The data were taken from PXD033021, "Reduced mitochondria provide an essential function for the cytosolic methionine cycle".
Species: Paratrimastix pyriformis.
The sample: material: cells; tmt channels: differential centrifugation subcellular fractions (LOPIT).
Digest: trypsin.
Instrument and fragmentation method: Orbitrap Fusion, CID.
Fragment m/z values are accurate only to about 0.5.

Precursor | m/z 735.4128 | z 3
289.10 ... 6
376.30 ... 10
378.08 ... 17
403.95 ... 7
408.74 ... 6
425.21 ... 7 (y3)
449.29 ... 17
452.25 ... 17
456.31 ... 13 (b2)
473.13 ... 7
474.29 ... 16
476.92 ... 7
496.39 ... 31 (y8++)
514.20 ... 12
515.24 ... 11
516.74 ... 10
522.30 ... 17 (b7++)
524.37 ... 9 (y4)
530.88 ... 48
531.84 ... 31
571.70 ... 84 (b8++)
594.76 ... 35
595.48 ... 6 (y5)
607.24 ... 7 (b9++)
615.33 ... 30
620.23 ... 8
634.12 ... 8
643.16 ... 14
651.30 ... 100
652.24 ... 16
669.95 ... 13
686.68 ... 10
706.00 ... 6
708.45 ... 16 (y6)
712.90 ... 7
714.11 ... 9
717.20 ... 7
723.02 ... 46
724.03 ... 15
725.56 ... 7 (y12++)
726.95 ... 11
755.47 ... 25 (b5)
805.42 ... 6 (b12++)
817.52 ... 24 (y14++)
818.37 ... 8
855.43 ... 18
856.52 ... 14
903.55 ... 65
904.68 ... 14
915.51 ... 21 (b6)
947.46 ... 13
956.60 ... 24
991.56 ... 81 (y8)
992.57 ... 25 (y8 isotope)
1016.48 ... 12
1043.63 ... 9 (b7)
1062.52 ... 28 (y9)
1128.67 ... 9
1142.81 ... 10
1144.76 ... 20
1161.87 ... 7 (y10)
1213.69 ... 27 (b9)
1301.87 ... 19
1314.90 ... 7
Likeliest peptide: [+229.1629]-IIDPSC[+57.0215]QVAPWLAVHLR [firm]
Molecular formula: C98[13C]4H163N26[15N]O25S
Theoretical neutral mass: 2203.2139 Da
Bonds covered: 11 of 16
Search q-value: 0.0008